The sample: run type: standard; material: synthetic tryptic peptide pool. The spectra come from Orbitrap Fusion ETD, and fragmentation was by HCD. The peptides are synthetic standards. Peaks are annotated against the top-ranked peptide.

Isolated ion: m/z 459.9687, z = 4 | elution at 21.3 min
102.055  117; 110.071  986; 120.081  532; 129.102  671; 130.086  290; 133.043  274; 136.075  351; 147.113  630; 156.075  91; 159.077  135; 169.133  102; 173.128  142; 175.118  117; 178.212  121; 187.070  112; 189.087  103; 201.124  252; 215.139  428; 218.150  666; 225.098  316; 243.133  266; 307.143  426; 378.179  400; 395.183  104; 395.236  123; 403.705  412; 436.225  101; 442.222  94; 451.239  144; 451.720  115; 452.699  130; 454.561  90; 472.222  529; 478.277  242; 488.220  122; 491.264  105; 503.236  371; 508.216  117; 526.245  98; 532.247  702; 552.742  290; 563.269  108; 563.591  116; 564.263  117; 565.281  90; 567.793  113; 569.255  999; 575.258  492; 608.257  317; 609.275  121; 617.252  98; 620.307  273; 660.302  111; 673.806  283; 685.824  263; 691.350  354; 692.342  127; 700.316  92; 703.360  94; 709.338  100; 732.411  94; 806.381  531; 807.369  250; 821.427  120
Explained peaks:
102.055: E immonium
110.071: H immonium
129.102: y1-H2O
130.086: y1-NH3
133.043: C(cam) immonium
147.113: y1
159.077: int DA-CO
187.070: int DA
215.139: a2
225.098: int SH
243.133: b2
307.143: y2
378.179: y3
395.183: y7-NH3(2+)
436.225: int NALH
472.222: y8(2+)
491.264: y4
503.236: y13(3+)
532.247: y14(3+)
575.258: y15(3+)
609.275: b11(2+)
620.307: y5
673.806: b12(2+)
685.824: y12(2+)
691.350: y6
692.342: y6 iso1
806.381: y7
Assignment: LESHENALHDAEIAC[Carbamidomethyl]K (confidence 99%)
Chemical formula: C76H121N23O28S
Theoretical neutral mass: 1835.8472 Da
Error: -0.8 ppm
Matched intensity: 56%
Bond coverage: 12 of 15
Measured neutral mass: 1835.846 Da
Peptide ends: one end was not made by the enzyme
Stretches of unproven order: E5-L8